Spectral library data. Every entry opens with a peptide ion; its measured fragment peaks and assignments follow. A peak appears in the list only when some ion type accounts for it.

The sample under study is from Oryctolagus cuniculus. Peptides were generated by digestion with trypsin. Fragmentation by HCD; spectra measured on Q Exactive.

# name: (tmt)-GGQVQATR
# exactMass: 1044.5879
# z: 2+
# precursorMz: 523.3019
# Product m/z	Relative intensity	Annotation
101.071	320	imm Q
158.093	364	y1-NH3+
175.119	805	y1+
186.087	90	int GQ
228.135	81	int QV
230.170	490	tag ion
259.140	228	y2-NH3+
316.218	84	a2+
330.177	151	y3-NH3+
344.213	83	b2+
347.202	90	y3+
444.277	166	a3+
458.236	102	y4-NH3+
472.271	999	b3+
543.346	227	a4+
571.339	442	b4+
671.403	119	a5+
699.400	357	b5+
770.433	113	b6+
Est. probability: 98%

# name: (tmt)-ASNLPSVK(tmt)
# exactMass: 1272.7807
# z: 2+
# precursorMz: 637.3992
# Product m/z	Relative intensity	Annotation
202.082	70	int SN
230.170	999	tag ion
273.212	205	a1+
301.207	244	b1+
376.275	390	y1+
388.238	139	b2+
474.287	166	a3+
475.343	124	y2+
502.281	650	b3+
562.375	123	y3+
587.370	460	a4+
615.366	458	b4+
628.887	130	parent-NH3++
659.428	954	y4+
772.512	76	y5+
799.447	81	b6+
886.552	70	y6+
973.585	166	y7+
Est. probability: 99%